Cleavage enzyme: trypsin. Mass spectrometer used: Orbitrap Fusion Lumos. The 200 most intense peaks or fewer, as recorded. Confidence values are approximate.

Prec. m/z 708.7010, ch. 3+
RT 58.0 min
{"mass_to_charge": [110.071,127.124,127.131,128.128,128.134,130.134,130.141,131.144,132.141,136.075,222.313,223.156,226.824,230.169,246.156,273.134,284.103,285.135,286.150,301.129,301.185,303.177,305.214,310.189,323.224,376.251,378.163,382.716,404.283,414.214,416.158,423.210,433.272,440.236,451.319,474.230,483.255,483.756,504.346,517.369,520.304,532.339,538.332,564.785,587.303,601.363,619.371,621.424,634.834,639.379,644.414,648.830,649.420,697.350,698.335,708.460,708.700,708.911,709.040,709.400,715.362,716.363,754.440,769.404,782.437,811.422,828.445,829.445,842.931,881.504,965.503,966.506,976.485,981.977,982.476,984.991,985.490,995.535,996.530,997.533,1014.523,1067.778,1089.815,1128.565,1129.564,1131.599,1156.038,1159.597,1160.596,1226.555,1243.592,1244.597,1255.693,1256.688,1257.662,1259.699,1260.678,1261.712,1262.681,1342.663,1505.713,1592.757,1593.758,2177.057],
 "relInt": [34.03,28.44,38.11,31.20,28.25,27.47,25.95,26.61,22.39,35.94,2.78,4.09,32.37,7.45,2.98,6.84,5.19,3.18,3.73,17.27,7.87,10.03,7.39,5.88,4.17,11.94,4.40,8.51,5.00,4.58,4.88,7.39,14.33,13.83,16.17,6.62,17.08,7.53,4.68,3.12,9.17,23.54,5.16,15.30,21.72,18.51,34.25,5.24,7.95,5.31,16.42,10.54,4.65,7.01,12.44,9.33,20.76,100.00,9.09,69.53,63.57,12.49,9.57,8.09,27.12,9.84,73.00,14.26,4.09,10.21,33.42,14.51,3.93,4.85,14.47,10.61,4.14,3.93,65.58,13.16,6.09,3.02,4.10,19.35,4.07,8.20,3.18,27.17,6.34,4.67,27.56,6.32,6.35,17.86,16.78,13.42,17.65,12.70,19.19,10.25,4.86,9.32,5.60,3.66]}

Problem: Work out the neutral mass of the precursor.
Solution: With 1.00728 as the proton mass, (m/z − 1.00728) × 3 = 2123.081 Da.

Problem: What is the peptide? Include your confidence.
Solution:
* (tmtpro)-AGVSYVDYHIQFHQR [99%]

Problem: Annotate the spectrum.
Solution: Imm-H at 110.071; reporter ion at 127.124; reporter ion at 127.131; reporter ion at 128.128; reporter ion at 128.134; reporter ion at 130.134; reporter ion at 130.141; reporter ion at 131.144; reporter ion at 132.141; Imm-Y at 136.075; internal YH-CO at 273.134; internal FH at 285.135; y2-NH3 at 286.150; internal YH at 301.129; y2 at 303.177; cleaved tag at 305.214; b1 at 376.251; internal YVD at 378.163; internal YHI at 414.214; internal DYH at 416.158; y3-NH3 at 423.210; b2 at 433.272; y3 at 440.236; y7++ at 483.255; y7++ M+1 at 483.756; a3 at 504.346; b3 at 532.339; y8++ at 564.785; y4 at 587.303; b4-H2O at 601.363; b4 at 619.371; b9++ at 648.830; y5-NH3 at 698.335; parent+++ at 708.700; parent+++ M+1 at 709.040; y5 at 715.362; y5 M+1 at 716.363; a5 at 754.440; b11++ at 769.404; b5 at 782.437; y6-NH3 at 811.422; y6 at 828.445; y6 M+1 at 829.445; b12++ at 842.931; b6 at 881.504; y7 at 965.503; y7 M+1 at 966.506; b7 at 996.530; b7 M+1 at 997.533; y8 at 1128.565; y8 M+1 at 1129.564; a8 at 1131.599; b8 at 1159.597; b8 M+1 at 1160.596; y9 at 1243.592; y9 M+1 at 1244.597; y10 at 1342.663; y11 at 1505.713; y12 at 1592.757; y12 M+1 at 1593.758